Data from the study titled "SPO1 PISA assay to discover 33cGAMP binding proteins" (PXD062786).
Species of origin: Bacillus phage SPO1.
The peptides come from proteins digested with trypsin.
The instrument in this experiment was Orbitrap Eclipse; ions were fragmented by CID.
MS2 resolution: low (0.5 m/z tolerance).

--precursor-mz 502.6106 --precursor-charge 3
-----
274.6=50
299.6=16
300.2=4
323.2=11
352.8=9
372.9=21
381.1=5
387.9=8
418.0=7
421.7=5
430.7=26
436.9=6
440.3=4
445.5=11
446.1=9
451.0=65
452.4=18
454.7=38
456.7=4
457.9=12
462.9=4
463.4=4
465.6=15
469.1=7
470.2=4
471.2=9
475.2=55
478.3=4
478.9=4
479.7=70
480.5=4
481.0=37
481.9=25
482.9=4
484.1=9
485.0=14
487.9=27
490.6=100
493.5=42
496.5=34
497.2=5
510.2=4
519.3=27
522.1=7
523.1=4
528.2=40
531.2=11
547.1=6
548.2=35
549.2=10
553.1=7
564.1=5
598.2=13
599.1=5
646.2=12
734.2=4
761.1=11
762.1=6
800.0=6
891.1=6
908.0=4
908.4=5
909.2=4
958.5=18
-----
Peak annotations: {"y2++": 299.6, "y3++": 372.9, "b4++": 381.1, "b1+": 418.0, "y4++": 430.7, "y1+": 451.0, "b5++": 454.7, "y5++": 487.9, "parent-H2O+++": 496.5, "b6-H2O++": 519.3, "b6++": 528.2, "b2+": 531.2, "y2+": 598.2, "y2+ 13C": 599.1, "b3+": 646.2, "b4+": 761.1, "b4+ 13C": 762.1, "b5+": 908.4}
ID: (tmtpro)-LIDDM(ox)M(ox)K(tmtpro) - 99%
Chemical formula: C52[13C]14H114N10[15N]4O20S2 | Mass error: -1.8 ppm | Bonds covered: 6 of 6 | Observed mass: 1504.810 Da | Order taken from the database: none